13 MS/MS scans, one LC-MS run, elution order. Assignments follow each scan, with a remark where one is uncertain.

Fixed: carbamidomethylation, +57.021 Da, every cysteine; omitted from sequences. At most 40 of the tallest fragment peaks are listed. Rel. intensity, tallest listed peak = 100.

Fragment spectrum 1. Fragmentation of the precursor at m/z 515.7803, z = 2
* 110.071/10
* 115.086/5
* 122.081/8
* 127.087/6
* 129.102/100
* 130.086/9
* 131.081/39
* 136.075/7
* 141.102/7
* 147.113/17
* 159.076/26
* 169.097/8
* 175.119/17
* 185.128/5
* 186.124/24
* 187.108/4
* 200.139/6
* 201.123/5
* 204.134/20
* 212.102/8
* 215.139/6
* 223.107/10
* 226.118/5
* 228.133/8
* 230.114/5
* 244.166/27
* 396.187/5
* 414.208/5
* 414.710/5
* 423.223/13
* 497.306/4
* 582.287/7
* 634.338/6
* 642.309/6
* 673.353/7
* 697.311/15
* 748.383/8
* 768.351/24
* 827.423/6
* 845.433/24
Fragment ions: 129.10 (y1-H2O), 186.12 (b2), 845.43 (y8), 204.13 (y2), 147.11 (y1), 423.22 (y8++), 130.09 (y1-NH3), 748.38 (y7), 169.10 (b2-NH3), 582.29 (b6-NH3), 642.31 (internal-PNTTLD), 634.34 (y6), 827.42 (b8), 414.71 (y8-NH3++), 414.21 (b8++), 187.11 (y2-NH3)
Proposed peptide: GKPNTTLDGK (very strong)
Chemical formula: C43H75N13O16; Monoisotopic mass: 1029.5455 Da; Matched intensity: 50%; Bonds covered: 5 of 9; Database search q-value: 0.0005; Neutral mass: 1029.546 Da

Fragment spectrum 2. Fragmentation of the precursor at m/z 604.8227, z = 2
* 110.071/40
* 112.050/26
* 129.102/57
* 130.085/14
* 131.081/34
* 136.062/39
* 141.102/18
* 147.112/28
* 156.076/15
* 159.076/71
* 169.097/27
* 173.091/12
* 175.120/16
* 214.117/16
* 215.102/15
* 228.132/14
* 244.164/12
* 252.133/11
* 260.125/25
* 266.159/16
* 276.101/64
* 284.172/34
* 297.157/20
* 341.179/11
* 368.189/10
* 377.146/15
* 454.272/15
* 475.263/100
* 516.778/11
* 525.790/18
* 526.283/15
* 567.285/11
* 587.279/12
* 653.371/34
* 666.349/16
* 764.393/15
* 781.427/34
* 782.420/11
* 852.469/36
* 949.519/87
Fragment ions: 475.26 (y9++), 949.52 (y9), 159.08 (b2), 129.10 (y1-H2O), 110.07 (immonium H), 852.47 (y8), 781.43 (y7), 131.08 (a2), 284.17 (y2), 653.37 (y6), 147.11 (y1), 169.10 (internal-PA), 260.13 (b3), 297.16 (internal-PAQ), 141.10 (internal-PA-CO), 525.79 (y10++), 266.16 (y2-H2O), 454.27 (y4), 764.39 (y7-NH3), 130.09 (y1-NH3), 173.09 (internal-AT), 516.78 (y10-H2O++), 341.18 (internal-ATPA), 567.29 (internal-PAQAQA), 368.19 (internal-PAQA)
Proposed peptide: SATPAQAQAVHK (very strong)
Chemical formula: C51H85N17O17; Monoisotopic mass: 1207.6309 Da; Matched intensity: 72%; Bonds covered: 8 of 11; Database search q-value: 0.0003; Neutral mass: 1207.631 Da

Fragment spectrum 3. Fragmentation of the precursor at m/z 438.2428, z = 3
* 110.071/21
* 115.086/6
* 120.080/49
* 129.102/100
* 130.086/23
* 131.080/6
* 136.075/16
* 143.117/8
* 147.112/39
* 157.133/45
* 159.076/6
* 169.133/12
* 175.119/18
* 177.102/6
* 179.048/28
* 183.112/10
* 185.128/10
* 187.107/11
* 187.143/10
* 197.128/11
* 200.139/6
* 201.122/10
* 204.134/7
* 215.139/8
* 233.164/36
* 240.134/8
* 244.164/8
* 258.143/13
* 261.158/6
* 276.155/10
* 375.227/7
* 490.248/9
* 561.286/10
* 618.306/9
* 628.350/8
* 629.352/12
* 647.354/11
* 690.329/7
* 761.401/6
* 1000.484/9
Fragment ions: 129.10 (y1-H2O), 157.13 (a2), 147.11 (y1), 130.09 (y1-NH3), 258.14 (y2-H2O), 197.13 (b4-NH3++), 185.13 (b2), 561.29 (y5), 276.16 (y2), 490.25 (y4), 1000.48 (y9), 375.23 (y3), 690.33 (y6)
Proposed peptide: AIKPVNEADVEK (very strong)
Chemical formula: C57H97N15O20; Monoisotopic mass: 1311.7034 Da; Matched intensity: 46%; Bonds covered: 8 of 11; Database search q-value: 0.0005; Neutral mass: 1311.707 Da

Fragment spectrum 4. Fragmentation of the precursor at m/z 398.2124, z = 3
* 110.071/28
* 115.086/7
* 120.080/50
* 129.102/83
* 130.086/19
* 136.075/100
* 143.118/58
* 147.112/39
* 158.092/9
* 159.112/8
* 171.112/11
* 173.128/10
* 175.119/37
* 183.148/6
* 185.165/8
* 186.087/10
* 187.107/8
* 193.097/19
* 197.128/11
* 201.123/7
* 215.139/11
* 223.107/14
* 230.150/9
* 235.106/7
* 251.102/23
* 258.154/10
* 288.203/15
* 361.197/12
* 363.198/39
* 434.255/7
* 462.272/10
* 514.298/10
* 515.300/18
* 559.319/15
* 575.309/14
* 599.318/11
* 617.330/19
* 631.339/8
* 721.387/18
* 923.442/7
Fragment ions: 136.08 (immonium Y), 129.10 (y1-H2O), 143.12 (a2), 147.11 (y1), 130.09 (y1-NH3), 721.39 (y6), 361.20 (y6++), 171.11 (b2), 923.44 (y8)
Proposed peptide: GIVSDPDKAYK (strong)
Chemical formula: C53H85N13O18; Monoisotopic mass: 1191.6136 Da; Matched intensity: 43%; Bonds covered: 4 of 10; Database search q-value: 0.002; Neutral mass: 1191.615 Da

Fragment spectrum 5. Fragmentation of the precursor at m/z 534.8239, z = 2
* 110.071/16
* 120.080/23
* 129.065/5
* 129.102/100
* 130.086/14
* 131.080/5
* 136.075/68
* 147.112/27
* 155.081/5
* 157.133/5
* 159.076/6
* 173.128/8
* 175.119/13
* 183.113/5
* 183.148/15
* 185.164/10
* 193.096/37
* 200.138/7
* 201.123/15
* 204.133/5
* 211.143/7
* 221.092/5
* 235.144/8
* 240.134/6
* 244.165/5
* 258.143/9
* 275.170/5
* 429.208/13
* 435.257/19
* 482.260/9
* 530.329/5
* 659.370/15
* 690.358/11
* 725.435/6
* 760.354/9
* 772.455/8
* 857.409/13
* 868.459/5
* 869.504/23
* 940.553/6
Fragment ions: 129.10 (y1-H2O), 147.11 (y1), 869.50 (y8), 435.26 (y8++), 659.37 (y6), 130.09 (y1-NH3), 258.14 (y2-NH3), 482.26 (internal-PIEAA), 772.46 (y7), 200.14 (b2), 275.17 (y2), 183.11 (b2-NH3), 530.33 (y5)
Proposed peptide: KAPIEAALQK (very strong)
Chemical formula: C48H85N13O14; Monoisotopic mass: 1067.6339 Da; Matched intensity: 43%; Bonds covered: 6 of 9; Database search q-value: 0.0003; Neutral mass: 1067.633 Da

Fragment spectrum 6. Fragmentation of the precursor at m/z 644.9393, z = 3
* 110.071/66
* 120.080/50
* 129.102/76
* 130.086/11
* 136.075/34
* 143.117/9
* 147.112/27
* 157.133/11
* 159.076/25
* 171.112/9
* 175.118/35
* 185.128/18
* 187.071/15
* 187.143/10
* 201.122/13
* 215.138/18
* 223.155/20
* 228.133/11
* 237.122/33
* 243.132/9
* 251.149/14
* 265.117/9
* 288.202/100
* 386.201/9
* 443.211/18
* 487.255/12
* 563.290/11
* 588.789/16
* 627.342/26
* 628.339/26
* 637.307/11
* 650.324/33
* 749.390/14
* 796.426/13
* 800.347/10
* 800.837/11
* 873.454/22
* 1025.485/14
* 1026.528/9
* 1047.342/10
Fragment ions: 110.07 (immonium H), 120.08 (immonium F), 175.12 (y1), 136.08 (immonium Y), 650.32 (y5), 159.08 (a2), 187.07 (b2), 749.39 (y6), 487.26 (y4), 800.35 (y14++)
Proposed peptide: DAFGSHDDSDHVYNTPR (strong)
Chemical formula: C81H113N25O31; Monoisotopic mass: 1931.8034 Da; Matched intensity: 33%; Bonds covered: 6 of 16; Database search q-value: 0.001; Neutral mass: 1931.796 Da

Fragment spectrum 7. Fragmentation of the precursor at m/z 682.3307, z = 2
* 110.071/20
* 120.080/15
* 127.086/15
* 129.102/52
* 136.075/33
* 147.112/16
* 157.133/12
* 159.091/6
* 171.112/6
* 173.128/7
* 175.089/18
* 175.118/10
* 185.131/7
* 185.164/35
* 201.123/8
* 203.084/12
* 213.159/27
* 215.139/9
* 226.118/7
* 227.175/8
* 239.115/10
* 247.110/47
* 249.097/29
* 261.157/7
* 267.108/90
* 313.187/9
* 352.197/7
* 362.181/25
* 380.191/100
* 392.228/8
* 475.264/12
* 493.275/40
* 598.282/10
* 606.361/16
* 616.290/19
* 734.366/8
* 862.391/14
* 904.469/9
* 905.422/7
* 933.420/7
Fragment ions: 129.10 (y1-H2O), 175.09 (a2), 147.11 (y1), 203.08 (b2), 904.47 (y9), 734.37 (y7), 261.16 (y2)
Proposed peptide: AMADAGLSASDINK (strong)
Chemical formula: C55H94N16O22S; Monoisotopic mass: 1362.6449 Da; Matched intensity: 15%; Bonds covered: 5 of 13; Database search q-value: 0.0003; Neutral mass: 1362.647 Da

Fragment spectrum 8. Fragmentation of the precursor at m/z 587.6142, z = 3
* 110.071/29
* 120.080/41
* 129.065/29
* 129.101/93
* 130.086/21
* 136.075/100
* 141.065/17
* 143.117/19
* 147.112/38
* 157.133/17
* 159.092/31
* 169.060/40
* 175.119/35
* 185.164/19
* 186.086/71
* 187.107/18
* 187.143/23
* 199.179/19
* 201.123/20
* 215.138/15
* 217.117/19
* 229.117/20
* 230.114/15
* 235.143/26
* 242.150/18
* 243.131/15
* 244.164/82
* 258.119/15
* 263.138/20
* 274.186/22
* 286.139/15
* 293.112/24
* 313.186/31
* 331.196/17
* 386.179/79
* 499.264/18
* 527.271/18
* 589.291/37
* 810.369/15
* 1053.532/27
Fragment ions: 136.08 (immonium Y), 129.10 (y1-H2O), 244.16 (y2), 186.09 (b2), 169.06 (b2-NH3), 147.11 (y1), 110.07 (immonium H), 1053.53 (y9), 130.09 (y1-NH3), 527.27 (y9++)
Proposed peptide: GQYVMEPSHYEPVPK (strong)
Chemical formula: C80H117N19O24S; Monoisotopic mass: 1759.8240 Da; Matched intensity: 42%; Bonds covered: 4 of 14; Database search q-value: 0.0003; Neutral mass: 1759.821 Da

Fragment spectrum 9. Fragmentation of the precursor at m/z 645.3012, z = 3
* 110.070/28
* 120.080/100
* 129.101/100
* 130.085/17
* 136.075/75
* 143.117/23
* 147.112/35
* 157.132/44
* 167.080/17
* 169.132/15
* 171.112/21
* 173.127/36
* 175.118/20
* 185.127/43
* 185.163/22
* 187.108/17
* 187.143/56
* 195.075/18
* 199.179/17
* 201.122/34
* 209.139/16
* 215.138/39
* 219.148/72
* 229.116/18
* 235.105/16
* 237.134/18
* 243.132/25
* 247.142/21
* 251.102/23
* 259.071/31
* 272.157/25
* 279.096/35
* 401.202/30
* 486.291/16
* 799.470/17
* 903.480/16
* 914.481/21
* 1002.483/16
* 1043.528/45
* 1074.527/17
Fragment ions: 120.08 (immonium F), 129.10 (y1-H2O), 136.08 (immonium Y), 147.11 (y1), 259.07 (b2-H2O), 130.09 (y1-NH3), 903.48 (y8)
Proposed peptide: EM(ox)LDEFSYNSQLKADK (weak)
Neutral mass: 1932.882 Da

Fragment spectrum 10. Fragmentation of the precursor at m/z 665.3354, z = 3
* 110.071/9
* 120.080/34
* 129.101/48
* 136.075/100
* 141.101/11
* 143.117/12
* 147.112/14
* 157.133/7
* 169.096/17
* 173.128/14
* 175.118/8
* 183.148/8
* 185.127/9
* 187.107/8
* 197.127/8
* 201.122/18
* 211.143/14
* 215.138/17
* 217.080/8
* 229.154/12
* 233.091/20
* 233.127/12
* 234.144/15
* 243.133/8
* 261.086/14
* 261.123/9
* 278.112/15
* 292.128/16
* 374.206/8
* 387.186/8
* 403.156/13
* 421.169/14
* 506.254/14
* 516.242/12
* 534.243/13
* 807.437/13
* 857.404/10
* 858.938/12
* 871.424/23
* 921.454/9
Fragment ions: 136.08 (immonium Y), 129.10 (y1-H2O), 120.08 (immonium F), 278.11 (b2), 234.14 (y2), 261.09 (b2-NH3), 147.11 (y1), 858.94 (y16++), 921.45 (y8)
Proposed peptide: YNPALEAEGKNPFTLDSK (strong)
Chemical formula: C89H136N22O30; Monoisotopic mass: 1992.9793 Da; Matched intensity: 41%; Bonds covered: 4 of 17; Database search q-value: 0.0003; Neutral mass: 1992.984 Da

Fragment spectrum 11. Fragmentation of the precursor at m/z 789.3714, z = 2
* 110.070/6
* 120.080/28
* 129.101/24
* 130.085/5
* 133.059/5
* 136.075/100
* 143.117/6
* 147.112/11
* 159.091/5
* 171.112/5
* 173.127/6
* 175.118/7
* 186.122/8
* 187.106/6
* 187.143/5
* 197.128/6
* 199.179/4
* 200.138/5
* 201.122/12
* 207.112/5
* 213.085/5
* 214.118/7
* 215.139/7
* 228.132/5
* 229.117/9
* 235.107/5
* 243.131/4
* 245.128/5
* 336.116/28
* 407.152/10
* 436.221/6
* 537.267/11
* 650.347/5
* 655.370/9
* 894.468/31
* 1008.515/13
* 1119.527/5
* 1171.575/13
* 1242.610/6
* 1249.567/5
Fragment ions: 136.08 (immonium Y), 894.47 (y8), 336.12 (b3), 120.08 (immonium F), 129.10 (y1-H2O), 1008.52 (y9), 1171.58 (y10), 147.11 (y1), 537.27 (y5), 407.15 (b4), 215.14 (internal-IT), 1242.61 (y11), 436.22 (y4), 197.13 (internal-IT-H2O), 235.11 (internal-YA), 207.11 (internal-YA-CO), 187.14 (internal-IT-CO), 245.13 (internal-PF), 130.09 (y1-NH3), 650.35 (y6)
Proposed peptide: DGYAYNPFITSAMK (very strong)
Chemical formula: C72H104N16O22S; Monoisotopic mass: 1576.7232 Da; Matched intensity: 72%; Bonds covered: 8 of 13; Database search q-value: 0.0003; Neutral mass: 1576.728 Da

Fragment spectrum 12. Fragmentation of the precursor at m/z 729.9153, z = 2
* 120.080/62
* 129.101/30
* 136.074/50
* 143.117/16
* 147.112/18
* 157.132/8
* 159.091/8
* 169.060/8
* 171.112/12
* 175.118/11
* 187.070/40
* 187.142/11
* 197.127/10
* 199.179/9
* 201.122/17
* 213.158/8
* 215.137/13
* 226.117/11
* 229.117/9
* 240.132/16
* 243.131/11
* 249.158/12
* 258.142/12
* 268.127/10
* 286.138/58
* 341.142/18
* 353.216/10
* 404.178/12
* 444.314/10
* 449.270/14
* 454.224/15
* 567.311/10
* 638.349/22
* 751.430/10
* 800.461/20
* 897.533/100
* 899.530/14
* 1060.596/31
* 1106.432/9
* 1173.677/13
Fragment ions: 897.53 (y8), 286.14 (b3), 136.07 (immonium Y), 187.07 (b2), 1060.60 (y9), 129.10 (y1-H2O), 638.35 (internal-PQDILA), 341.14 (internal-PQD), 147.11 (y1), 201.12 (internal-DI-CO), 454.22 (internal-PQDI), 449.27 (y8++), 1173.68 (y10), 258.14 (a3), 226.12 (internal-PQ), 268.13 (b3-H2O), 567.31 (internal-PQDIL), 444.31 (y4), 229.12 (internal-DI), 169.06 (b2-H2O), 213.16 (internal-VL)
Proposed peptide: EGVLYPQDILAIK (very strong)
Chemical formula: C68H111N15O20; Monoisotopic mass: 1457.8130 Da; Matched intensity: 65%; Bonds covered: 6 of 12; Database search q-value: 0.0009; Neutral mass: 1457.816 Da

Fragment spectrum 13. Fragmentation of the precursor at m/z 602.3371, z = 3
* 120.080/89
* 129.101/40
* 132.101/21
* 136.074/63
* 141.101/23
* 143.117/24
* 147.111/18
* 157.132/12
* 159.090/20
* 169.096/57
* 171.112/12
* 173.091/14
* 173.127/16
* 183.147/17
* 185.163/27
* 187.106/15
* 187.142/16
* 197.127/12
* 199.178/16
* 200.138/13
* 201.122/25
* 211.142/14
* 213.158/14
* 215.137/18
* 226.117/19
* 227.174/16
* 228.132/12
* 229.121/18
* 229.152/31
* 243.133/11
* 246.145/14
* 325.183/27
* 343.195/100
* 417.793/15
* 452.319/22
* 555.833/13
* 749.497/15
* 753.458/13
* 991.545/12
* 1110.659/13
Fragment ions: 120.08 (immonium F), 129.10 (y1-H2O), 226.12 (a3), 147.11 (y1), 187.11 (y3-NH3++), 555.83 (y9++), 753.46 (y6), 1110.66 (y9)
Proposed peptide: (pyro)-QAAVLDNPFILLHDKK (weak)
Neutral mass: 1803.989 Da

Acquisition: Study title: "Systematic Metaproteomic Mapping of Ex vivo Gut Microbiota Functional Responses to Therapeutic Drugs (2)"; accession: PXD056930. Experimental condition: organism: human gut metagenome; material: feces (ex vivo cultured gut microbiota). Cleavage enzyme: trypsin. The mass spectrometer used was Orbitrap Exploris 480, with HCD as the fragmentation method.